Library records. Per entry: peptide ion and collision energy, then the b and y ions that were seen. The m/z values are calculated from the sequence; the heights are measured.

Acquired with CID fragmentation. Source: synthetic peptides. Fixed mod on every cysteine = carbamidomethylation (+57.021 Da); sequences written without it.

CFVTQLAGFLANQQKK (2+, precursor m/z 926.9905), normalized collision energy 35
[275.208, 1%] "y2"
[308.106, 8%] "b2"
[403.266, 5%] "y3"
[407.175, 18%] "b3"
[508.222, 6%] "b4"
[517.293, 5%] "y9(2+)"
[531.325, 5%] "y4"
[552.812, 1%] "y10(2+)"
[609.354, 1%] "y11(2+)"
[636.281, 8%] "b5"
[645.368, 22%] "y5"
[673.383, 14%] "y12(2+)"
[716.405, 39%] "y6"
[723.907, 25%] "y13(2+)"
[749.365, 14%] "b6"
[773.441, 16%] "y14(2+)"
[820.402, 14%] "b7"
[829.489, 43%] "y7"
[846.975, 4%] "y15(2+)"
[853.938, 6%] "b15(2+)"
[877.424, 9%] "b8"
[976.557, 20%] "y8"
[1024.492, 19%] "b9"
[1033.579, 100%] "y9"
[1104.616, 81%] "y10"
[1137.576, 10%] "b10"
[1208.613, 9%] "b11"
[1217.700, 45%] "y11"
[1322.656, 4%] "b12"
[1345.759, 13%] "y12"
[1446.806, 26%] "y13"
[1450.715, 3%] "b13"
[1545.875, 5%] "y14"
[1578.773, 4%] "b14"
[1692.943, 1%] "y15"
[1706.868, 3%] "b15"

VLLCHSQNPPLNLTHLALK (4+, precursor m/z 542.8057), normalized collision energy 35
[166.121, 1%] "y3(2+)"
[213.160, 4%] "b2"
[228.146, 1%] "y6(3+)"
[260.197, 1%] "y2"
[265.841, 1%] "y7(3+)"
[291.192, 1%] "y5(2+)"
[303.855, 1%] "y8(3+)"
[312.170, 1%] "b5(2+)"
[326.244, 1%] "b3"
[331.234, 1%] "y3"
[341.550, 1%] "y9(3+)"
[373.901, 1%] "y10(3+)"
[398.258, 1%] "y7(2+)"
[406.252, 3%] "y11(3+)"
[419.716, 1%] "b7(2+)"
[444.266, 1%] "y12(3+)"
[444.318, 1%] "y4"
[455.279, 1%] "y8(2+)"
[476.737, 2%] "b8(2+)"
[486.274, 1%] "b4"
[525.263, 3%] "b9(2+)"
[560.348, 1%] "y10(2+)"
[573.790, 1%] "b10(2+)"
[575.635, 1%] "b15(3+)"
[581.377, 1%] "y5"
[608.874, 10%] "y11(2+)"
[613.330, 1%] "b16(3+)"
[614.993, 10%] "y16(3+)"
[623.333, 1%] "b5"
[630.332, 1%] "b11(2+)"
[637.009, 1%] "b17(3+)"
[652.688, 100%] "y17(3+)"
[665.896, 3%] "y12(2+)"
[682.425, 1%] "y6"
[687.353, 1%] "b12(2+)"
[690.382, 14%] "y18(3+)"
[710.365, 1%] "b6"
[729.925, 1%] "y13(2+)"
[743.895, 1%] "b13(2+)"
[773.441, 1%] "y14(2+)"
[794.419, 1%] "b14(2+)"
[795.509, 1%] "y7"
[838.424, 1%] "b7"
[841.970, 2%] "y15(2+)"
[909.552, 1%] "y8"
[919.491, 1%] "b16(2+)"
[921.986, 1%] "y16(2+)"
[952.467, 1%] "b8"
[1011.551, 1%] "b18(2+)"
[1022.636, 1%] "y9"
[1035.070, 1%] "y18(2+)"
[1049.520, 1%] "b9"
[1119.688, 1%] "y10"
[1330.784, 1%] "y12"
[1587.831, 1%] "b14"

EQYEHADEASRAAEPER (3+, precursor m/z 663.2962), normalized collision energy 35
[201.111, 1%] "y3(2+)"
[258.108, 3%] "b2"
[265.632, 1%] "y4(2+)"
[301.151, 2%] "y5(2+)"
[304.162, 1%] "y2"
[336.669, 1%] "y6(2+)"
[344.140, 1%] "b5(2+)"
[401.214, 17%] "y3"
[414.720, 1%] "y7(2+)"
[421.172, 2%] "b3"
[437.172, 1%] "b7(2+)"
[458.236, 2%] "y8(2+)"
[493.754, 30%] "y9(2+)"
[530.257, 2%] "y4"
[537.212, 1%] "b9(2+)"
[550.214, 2%] "b4"
[558.276, 72%] "y10(2+)"
[601.294, 3%] "y5"
[615.789, 13%] "y11(2+)"
[651.308, 100%] "y12(2+)"
[658.779, 8%] "b11(2+)"
[672.331, 3%] "y6"
[687.273, 3%] "b5"
[719.837, 65%] "y13(2+)"
[758.310, 2%] "b6"
[784.358, 33%] "y14(2+)"
[794.337, 14%] "b14(2+)"
[828.432, 1%] "y7"
[865.890, 71%] "y15(2+)"
[873.337, 10%] "b7"
[907.385, 6%] "b16(2+)"
[929.919, 1%] "y16(2+)"
[986.501, 1%] "y9"
[1002.380, 4%] "b8"
[1073.417, 1%] "b9"

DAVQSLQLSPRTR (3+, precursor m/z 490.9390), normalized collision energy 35
[175.119, 1%] "y1"
[187.071, 8%] "b2"
[265.164, 2%] "y4(2+)"
[276.167, 1%] "y2"
[286.140, 11%] "b3"
[308.680, 9%] "y5(2+)"
[365.222, 2%] "y6(2+)"
[414.198, 3%] "b4"
[429.251, 45%] "y7(2+)"
[485.793, 4%] "y8(2+)"
[501.230, 1%] "b5"
[529.309, 25%] "y9(2+)"
[529.320, 25%] "y4"
[593.339, 100%] "y10(2+)"
[598.325, 1%] "b11(2+)"
[614.314, 1%] "b6"
[616.353, 1%] "y5"
[642.873, 17%] "y11(2+)"
[648.849, 1%] "b12(2+)"
[678.391, 1%] "y12(2+)"
[729.437, 1%] "y6"
[742.373, 1%] "b7"
[855.457, 2%] "b8"
[857.495, 1%] "y7"
[942.489, 1%] "b9"
[970.579, 1%] "y8"

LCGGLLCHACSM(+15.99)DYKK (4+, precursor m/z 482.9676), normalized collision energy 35
[138.108, 1%] "y2(2+)"
[147.113, 1%] "y1"
[185.104, 1%] "y4(3+)"
[219.639, 1%] "y3(2+)"
[234.116, 1%] "y5(3+)"
[263.127, 1%] "y6(3+)"
[274.122, 8%] "b2"
[275.208, 3%] "y2"
[277.153, 1%] "y4(2+)"
[316.470, 1%] "y7(3+)"
[331.143, 1%] "b3"
[340.149, 1%] "y8(3+)"
[350.670, 1%] "y5(2+)"
[385.836, 2%] "y9(3+)"
[388.165, 1%] "b4"
[394.186, 1%] "y6(2+)"
[438.271, 3%] "y3"
[439.179, 3%] "y10(3+)"
[456.215, 3%] "b8(2+)"
[474.202, 14%] "y7(2+)"
[476.874, 9%] "y11(3+)"
[491.733, 1%] "b9(2+)"
[501.249, 2%] "b5"
[509.720, 2%] "y8(2+)"
[514.568, 6%] "y12(3+)"
[533.576, 5%] "y13(3+)"
[552.583, 100%] "y14(3+)"
[571.749, 2%] "b10(2+)"
[578.250, 5%] "y9(2+)"
[605.926, 54%] "y15(3+)"
[614.333, 1%] "b6"
[615.265, 1%] "b11(2+)"
[658.265, 16%] "y10(2+)"
[688.783, 1%] "b12(2+)"
[700.333, 1%] "y5"
[714.807, 17%] "y11(2+)"
[746.296, 2%] "b13(2+)"
[771.349, 3%] "y12(2+)"
[774.364, 1%] "b7"
[787.365, 1%] "y6"
[799.860, 2%] "y13(2+)"
[827.828, 1%] "b14(2+)"
[828.371, 1%] "y14(2+)"
[908.386, 1%] "y15(2+)"
[911.423, 1%] "b8"
[947.396, 1%] "y7"
[1018.433, 1%] "y8"
[1155.492, 1%] "y9"
[1541.691, 1%] "y12"

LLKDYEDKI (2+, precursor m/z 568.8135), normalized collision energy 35
[227.175, 14%] "b2"
[260.197, 14%] "y2"
[317.184, 1%] "b5(2+)"
[334.169, 1%] "y5(2+)"
[355.270, 5%] "b3"
[375.224, 23%] "y3"
[439.219, 2%] "b7(2+)"
[455.729, 100%] "y7(2+)"
[470.297, 23%] "b4"
[503.266, 35%] "b8(2+)"
[504.266, 16%] "y4"
[512.271, 86%] "y8(2+)"
[633.361, 11%] "b5"
[667.330, 26%] "y5"
[762.403, 36%] "b6"
[782.357, 46%] "y6"
[877.430, 44%] "b7"
[910.452, 53%] "y7"
[1005.525, 15%] "b8"
[1023.536, 6%] "y8"

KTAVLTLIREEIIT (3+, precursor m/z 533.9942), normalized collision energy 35
[230.150, 1%] "b2"
[233.150, 4%] "y2"
[257.173, 1%] "b5(2+)"
[301.187, 1%] "b3"
[307.697, 1%] "b6(2+)"
[346.234, 2%] "y3"
[364.239, 1%] "b7(2+)"
[400.255, 1%] "b4"
[420.781, 1%] "b8(2+)"
[437.256, 1%] "y7(2+)"
[475.276, 1%] "y4"
[493.798, 1%] "y8(2+)"
[498.832, 2%] "b9(2+)"
[513.340, 2%] "b5"
[544.322, 1%] "y9(2+)"
[563.353, 1%] "b10(2+)"
[600.864, 1%] "y10(2+)"
[604.319, 1%] "y5"
[614.387, 1%] "b6"
[627.874, 9%] "b11(2+)"
[650.398, 1%] "y11(2+)"
[684.417, 42%] "b12(2+)"
[727.471, 10%] "b7"
[736.440, 1%] "y13(2+)"
[740.958, 100%] "b13(2+)"
[760.420, 1%] "y6"
[840.555, 1%] "b8"
[873.504, 1%] "y7"
[986.588, 1%] "y8"
[996.656, 1%] "b9"
[1367.826, 1%] "b12"

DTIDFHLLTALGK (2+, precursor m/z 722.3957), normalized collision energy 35
[204.134, 3%] "y2"
[217.082, 5%] "b2"
[317.218, 12%] "y3"
[330.166, 4%] "b3"
[358.239, 1%] "y7(2+)"
[365.164, 1%] "b6(2+)"
[388.255, 13%] "y4"
[426.769, 17%] "y8(2+)"
[445.193, 18%] "b4"
[478.248, 1%] "b8(2+)"
[489.303, 38%] "y5"
[500.303, 21%] "y9(2+)"
[557.816, 41%] "y10(2+)"
[564.290, 5%] "b10(2+)"
[592.261, 9%] "b5"
[602.387, 51%] "y6"
[614.358, 62%] "y11(2+)"
[620.832, 1%] "b11(2+)"
[649.343, 4%] "b12(2+)"
[664.882, 79%] "y12(2+)"
[715.471, 63%] "y7"
[729.320, 11%] "b6"
[842.404, 40%] "b7"
[852.530, 100%] "y8"
[955.488, 36%] "b8"
[999.599, 65%] "y9"
[1056.536, 16%] "b9"
[1114.625, 76%] "y10"
[1127.573, 18%] "b10"
[1227.710, 10%] "y11"
[1240.657, 35%] "b11"
[1297.679, 15%] "b12"

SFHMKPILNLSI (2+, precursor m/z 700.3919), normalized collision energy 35
[219.134, 2%] "y2"
[235.108, 1%] "b2"
[332.218, 5%] "y3"
[372.167, 20%] "b3"
[421.223, 1%] "b7(2+)"
[446.261, 5%] "y4"
[449.292, 1%] "y8(2+)"
[477.765, 5%] "b8(2+)"
[503.207, 22%] "b4"
[514.812, 1%] "y9(2+)"
[534.787, 15%] "b9(2+)"
[559.345, 5%] "y5"
[583.342, 100%] "y10(2+)"
[591.329, 88%] "b10(2+)"
[631.302, 17%] "b5"
[634.845, 83%] "b11(2+)"
[656.876, 2%] "y11(2+)"
[672.429, 4%] "y6"
[728.355, 1%] "b6"
[769.482, 25%] "y7"
[841.439, 22%] "b7"
[897.577, 25%] "y8"
[954.523, 40%] "b8"
[1028.617, 26%] "y9"
[1068.566, 26%] "b9"
[1165.676, 4%] "y10"
[1181.650, 7%] "b10"
[1268.682, 1%] "b11"

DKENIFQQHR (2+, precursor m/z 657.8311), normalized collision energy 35
[244.129, 6%] "b2"
[312.178, 12%] "y2"
[358.185, 3%] "y5(2+)"
[373.172, 10%] "b3"
[374.187, 2%] "b6(2+)"
[414.727, 5%] "y6(2+)"
[438.217, 1%] "b7(2+)"
[440.236, 18%] "y3"
[487.215, 5%] "b4"
[502.246, 1%] "b8(2+)"
[536.270, 24%] "y8(2+)"
[568.295, 29%] "y4"
[570.775, 2%] "b9(2+)"
[600.299, 100%] "b5"
[600.318, 100%] "y9(2+)"
[715.363, 81%] "y5"
[747.367, 10%] "b6"
[828.448, 18%] "y6"
[875.426, 7%] "b7"
[942.490, 43%] "y7"
[1003.484, 7%] "b8"
[1071.533, 24%] "y8"
[1140.543, 21%] "b9"

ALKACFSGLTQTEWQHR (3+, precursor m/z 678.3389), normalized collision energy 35
[312.178, 9%] "y2"
[313.223, 6%] "b3"
[313.662, 6%] "y4(2+)"
[346.183, 1%] "b6(2+)"
[378.183, 3%] "y5(2+)"
[384.261, 9%] "b4"
[418.210, 2%] "b8(2+)"
[428.707, 6%] "y6(2+)"
[440.236, 8%] "y3"
[492.736, 2%] "y7(2+)"
[525.276, 6%] "b10(2+)"
[543.260, 9%] "y8(2+)"
[544.291, 8%] "b5"
[589.305, 3%] "b11(2+)"
[626.316, 22%] "y4"
[628.313, 7%] "y10(2+)"
[639.829, 3%] "b12(2+)"
[691.360, 4%] "b6"
[704.350, 1%] "b13(2+)"
[745.363, 13%] "y12(2+)"
[755.358, 16%] "y5"
[778.392, 3%] "b7"
[797.390, 1%] "b14(2+)"
[825.378, 42%] "y13(2+)"
[835.413, 6%] "b8"
[856.406, 23%] "y6"
[860.897, 100%] "y14(2+)"
[861.419, 100%] "b15(2+)"
[924.944, 32%] "y15(2+)"
[929.949, 10%] "b16(2+)"
[948.497, 10%] "b9"
[981.486, 1%] "y16(2+)"
[984.465, 10%] "y7"
[1049.545, 4%] "b10"
[1085.512, 6%] "y8"
[1177.603, 2%] "b11"
[1198.596, 1%] "y9"
[1255.618, 1%] "y10"
[1278.651, 1%] "b12"
[1342.650, 1%] "y11"
[1407.694, 1%] "b13"
[1593.773, 1%] "b14"

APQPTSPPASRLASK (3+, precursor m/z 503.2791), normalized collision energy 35
[147.113, 1%] "y1"
[153.095, 1%] "y3(2+)"
[169.097, 1%] "b2"
[234.145, 1%] "y2"
[297.156, 3%] "b3"
[305.182, 1%] "y3"
[331.203, 1%] "y6(2+)"
[366.722, 1%] "y7(2+)"
[394.208, 1%] "b4"
[415.248, 1%] "y8(2+)"
[418.266, 1%] "y4"
[463.775, 18%] "y9(2+)"
[495.256, 4%] "b5"
[507.291, 1%] "y10(2+)"
[557.814, 5%] "y11(2+)"
[574.367, 1%] "y5"
[582.288, 1%] "b6"
[602.328, 1%] "b12(2+)"
[606.341, 100%] "y12(2+)"
[637.846, 1%] "b13(2+)"
[679.341, 1%] "b7"
[681.362, 1%] "b14(2+)"
[718.896, 1%] "y14(2+)"
[732.436, 1%] "y7"
[829.489, 1%] "y8"
[847.431, 1%] "b9"
[926.542, 1%] "y9"
[1013.574, 1%] "y10"
[1090.564, 1%] "b11"
[1114.621, 1%] "y11"

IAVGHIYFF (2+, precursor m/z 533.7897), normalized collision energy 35
[166.086, 25%] "y1"
[185.128, 10%] "b2"
[284.197, 1%] "b3"
[313.155, 50%] "y2"
[341.218, 2%] "b4"
[377.716, 2%] "b7(2+)"
[392.195, 1%] "y6(2+)"
[441.729, 7%] "y7(2+)"
[451.250, 33%] "b8(2+)"
[476.218, 4%] "y3"
[477.248, 4%] "y8(2+)"
[478.277, 9%] "b5"
[589.302, 3%] "y4"
[591.361, 11%] "b6"
[726.361, 2%] "y5"
[754.425, 54%] "b7"
[783.382, 9%] "y6"
[882.451, 32%] "y7"
[901.493, 100%] "b8"
[953.488, 5%] "y8"